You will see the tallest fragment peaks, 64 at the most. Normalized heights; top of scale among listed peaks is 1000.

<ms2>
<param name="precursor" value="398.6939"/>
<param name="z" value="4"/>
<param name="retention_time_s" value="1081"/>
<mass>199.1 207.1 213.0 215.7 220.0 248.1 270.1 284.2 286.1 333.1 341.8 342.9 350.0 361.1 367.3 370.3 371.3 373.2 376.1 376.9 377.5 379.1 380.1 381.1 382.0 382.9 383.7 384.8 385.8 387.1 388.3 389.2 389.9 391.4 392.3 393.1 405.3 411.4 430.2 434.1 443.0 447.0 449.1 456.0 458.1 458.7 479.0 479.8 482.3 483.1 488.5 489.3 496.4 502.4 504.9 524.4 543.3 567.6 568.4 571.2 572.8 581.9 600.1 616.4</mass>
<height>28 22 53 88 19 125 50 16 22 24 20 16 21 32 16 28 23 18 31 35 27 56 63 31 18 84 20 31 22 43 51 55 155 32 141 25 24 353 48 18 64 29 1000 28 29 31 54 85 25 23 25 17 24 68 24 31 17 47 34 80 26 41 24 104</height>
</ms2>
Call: SC(cam)LPSHELTHPGEK
Confidence: 99%
PTMs: carbamidomethylation on C2
Chemical formula: C67H106N20O23S
Calculated monoisotopic mass: 1590.7460 Da
Backbone bonds with an ion: 3 of 13
Peptide ends: one end was not made by the enzyme
Residues whose order the peaks leave open: S1-C2, P4-H10, P11-K14
Peak labels: 449.1 y12+++; 411.4 y11+++; 248.1 b2+; 616.4 y11++; 215.7 y4++; 361.1 b3+

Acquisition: Synthetic tryptic peptides representing human proteins were made in pools of about 1,000 peptides and measured by LC-MS/MS. Runs differ by peptide pool and by fragmentation method (HCD, CID, ETD, EThCD), to build a spectral library for deep-learning spectrum prediction. Recorded for this sample: run type: standard; material: synthetic tryptic peptide pool. Instrument and fragmentation method: Orbitrap Fusion ETD, CID. Expect fragment mass errors of up to 0.5 m/z. No biological sample was used; the peptides were synthesised.